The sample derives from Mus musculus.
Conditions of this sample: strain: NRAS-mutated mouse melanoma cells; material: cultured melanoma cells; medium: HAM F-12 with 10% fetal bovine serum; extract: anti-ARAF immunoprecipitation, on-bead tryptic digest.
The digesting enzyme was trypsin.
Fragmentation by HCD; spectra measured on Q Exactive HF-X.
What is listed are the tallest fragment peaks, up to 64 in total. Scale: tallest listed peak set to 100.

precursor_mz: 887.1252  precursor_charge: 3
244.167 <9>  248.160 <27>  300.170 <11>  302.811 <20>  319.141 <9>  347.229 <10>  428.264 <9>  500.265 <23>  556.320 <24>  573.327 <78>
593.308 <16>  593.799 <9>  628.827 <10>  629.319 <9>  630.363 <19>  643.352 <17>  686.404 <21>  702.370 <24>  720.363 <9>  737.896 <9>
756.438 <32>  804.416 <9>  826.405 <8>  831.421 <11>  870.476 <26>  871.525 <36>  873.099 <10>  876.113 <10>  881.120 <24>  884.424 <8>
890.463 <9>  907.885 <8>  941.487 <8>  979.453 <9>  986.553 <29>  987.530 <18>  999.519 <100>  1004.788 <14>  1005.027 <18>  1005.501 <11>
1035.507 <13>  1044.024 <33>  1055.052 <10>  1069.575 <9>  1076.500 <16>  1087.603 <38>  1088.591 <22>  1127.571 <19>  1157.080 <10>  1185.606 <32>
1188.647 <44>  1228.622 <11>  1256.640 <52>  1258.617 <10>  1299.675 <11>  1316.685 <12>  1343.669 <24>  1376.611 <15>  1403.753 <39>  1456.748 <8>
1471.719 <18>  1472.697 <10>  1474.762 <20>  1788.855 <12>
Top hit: RSALQSINEWASQTTDGKLPEVTK, very high
Mods: none
Precursor error: -2.8 ppm
Share of listed intensity explained: 71%
Bond coverage: 17 of 23
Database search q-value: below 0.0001
Source protein: Serpin H1 (Serpinh1, P19324)
Protein positions: 166-189
Measured neutral mass: 2658.354 Da
Marked peaks:
mz,ion
248.160,y2+
347.229,y3+
428.264,b4+
500.265,b9++
556.320,b5+
573.327,y5+
593.308,b10++
628.827,b11++
643.352,b6+
686.404,y6+
702.370,y13++
737.896,y14++
756.438,b7+
870.476,b8+
871.525,y8+
881.120,p-H2O+++
986.553,y9+
999.519,b9+
1035.507,b19-NH3++
1044.024,b19++
1069.575,y10-H2O+
1087.603,y10+
1157.080,b21++
1185.606,b10+
1188.647,y11+
1256.640,b11+
1299.675,y12-NH3+
1316.685,y12+
1343.669,b12+
1403.753,y13+
1456.748,y14-H2O+
1471.719,b13+
1474.762,y14+
1788.855,b16+